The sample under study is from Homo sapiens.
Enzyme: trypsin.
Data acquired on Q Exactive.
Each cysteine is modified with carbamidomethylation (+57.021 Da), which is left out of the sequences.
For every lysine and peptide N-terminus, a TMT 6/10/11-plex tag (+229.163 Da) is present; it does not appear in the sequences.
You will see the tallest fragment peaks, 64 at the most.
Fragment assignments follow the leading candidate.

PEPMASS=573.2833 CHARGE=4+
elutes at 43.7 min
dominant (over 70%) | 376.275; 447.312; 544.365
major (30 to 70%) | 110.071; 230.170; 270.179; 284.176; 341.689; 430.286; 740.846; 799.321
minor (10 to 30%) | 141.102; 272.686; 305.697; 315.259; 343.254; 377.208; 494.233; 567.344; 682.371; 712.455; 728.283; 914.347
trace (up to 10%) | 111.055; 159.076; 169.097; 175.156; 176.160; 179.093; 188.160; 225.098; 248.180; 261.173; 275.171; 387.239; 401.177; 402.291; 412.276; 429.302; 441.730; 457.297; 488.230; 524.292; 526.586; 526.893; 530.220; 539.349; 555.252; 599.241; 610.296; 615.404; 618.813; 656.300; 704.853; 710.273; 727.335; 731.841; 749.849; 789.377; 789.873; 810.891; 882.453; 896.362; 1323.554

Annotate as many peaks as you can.
* 544.37 = y3
* 447.31 = y2
* 376.28 = y1
* 341.69 = b4^2
* 110.07 = imm. H
* 230.17 = tag ion
* 430.29 = b2
* 740.85 = b11-H3PO4^2
* 284.18 = b3^2
* 343.25 = b1
* 682.37 = b4
* 272.69 = y3^2
* 377.21 = b5^2
* 712.46 = y5
* 315.26 = a1
* 141.10 = internal-PA-CO
* 567.34 = b3
* 412.28 = b2-H2O
* 526.89 = b11^3
* 402.29 = a2
* 530.22 = internal-ERED
* 539.35 = a3
* 615.40 = y4
* 429.30 = y2-H2O
* 401.18 = internal-RED
* 275.17 = b3-H2O^2
* 169.10 = internal-PA
* 618.81 = b9-H3PO4^2
* 441.73 = b6^2
* 225.10 = internal-SH
* 882.45 = b6
* 789.87 = b12-H3PO4^2 M+1
* 789.38 = b12-H3PO4^2

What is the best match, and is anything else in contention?
LSHDAES[Phospho]EREDPAPAK, very high

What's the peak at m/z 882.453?
The peak at m/z 882.453 is assigned to b6, which represents the first 6 residues (LSHDAE), charge 1+.

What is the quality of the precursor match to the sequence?
m/z (calc) = 573.2834; error = -0.1 ppm.

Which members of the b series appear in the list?
b1, b2, b3, b4, b5, b6 and b11.